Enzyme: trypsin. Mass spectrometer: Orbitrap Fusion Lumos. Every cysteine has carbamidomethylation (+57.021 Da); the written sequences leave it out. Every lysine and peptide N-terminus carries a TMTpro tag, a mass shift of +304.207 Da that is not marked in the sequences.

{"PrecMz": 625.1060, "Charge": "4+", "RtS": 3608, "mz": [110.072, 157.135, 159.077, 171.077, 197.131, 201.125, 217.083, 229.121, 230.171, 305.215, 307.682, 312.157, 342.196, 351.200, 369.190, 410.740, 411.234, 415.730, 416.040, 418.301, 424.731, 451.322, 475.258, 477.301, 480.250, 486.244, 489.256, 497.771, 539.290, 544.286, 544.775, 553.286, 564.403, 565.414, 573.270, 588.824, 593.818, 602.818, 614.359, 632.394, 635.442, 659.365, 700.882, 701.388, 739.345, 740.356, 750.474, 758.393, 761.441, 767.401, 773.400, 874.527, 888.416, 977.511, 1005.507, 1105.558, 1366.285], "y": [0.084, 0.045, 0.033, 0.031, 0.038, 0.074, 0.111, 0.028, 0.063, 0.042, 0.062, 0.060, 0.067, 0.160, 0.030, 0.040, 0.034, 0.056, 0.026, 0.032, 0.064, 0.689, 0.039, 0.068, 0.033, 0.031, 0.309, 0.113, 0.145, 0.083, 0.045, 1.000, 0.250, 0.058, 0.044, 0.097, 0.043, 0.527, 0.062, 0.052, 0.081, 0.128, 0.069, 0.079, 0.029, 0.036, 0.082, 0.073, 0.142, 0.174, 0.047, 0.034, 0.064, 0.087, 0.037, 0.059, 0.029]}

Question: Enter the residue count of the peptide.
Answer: A total of 17 residues.

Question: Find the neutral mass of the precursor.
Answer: 2496.395 Da, from (m/z − 1.00728) × 4.

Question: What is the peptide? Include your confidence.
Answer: TAHSFEQVLTDITDAIK
ID confidence: firm, 99%

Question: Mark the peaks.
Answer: 110.072 Imm-H, 201.125 internal DI-CO, 217.083 internal TD, 229.121 internal DI, 305.215 whole tag, 307.682 b3++, 342.196 b4-H2O++, 351.200 b4++, 415.730 b5-H2O++, 424.731 b5++, 451.322 y1, 477.301 b2, 480.250 b6-H2O++, 489.256 b6++, 544.286 b7-H2O++, 544.775 b7-NH3++, 553.286 b7++, 564.403 y2, 593.818 b8-H2O++, 602.818 b8++, 614.359 b3, 635.442 y3, 659.365 b9++, 700.882 b10-H2O++, 701.388 b4, 750.474 y4, 758.393 b11-H2O++, 767.401 b11++, 977.511 b6, 1105.558 b7

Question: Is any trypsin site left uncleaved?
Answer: Zero missed sites.

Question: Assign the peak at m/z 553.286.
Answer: Assignment for m/z 553.286: b7++, i.e. the first 7 residues (TAHSFEQ), charge 2+.

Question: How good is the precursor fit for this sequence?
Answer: The expected m/z is 625.1003, making the error +9.1 ppm.

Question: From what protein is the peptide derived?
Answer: Serine/threonine-protein kinase DCLK1 (Dclk1, Q9JLM8), residues 209 to 225.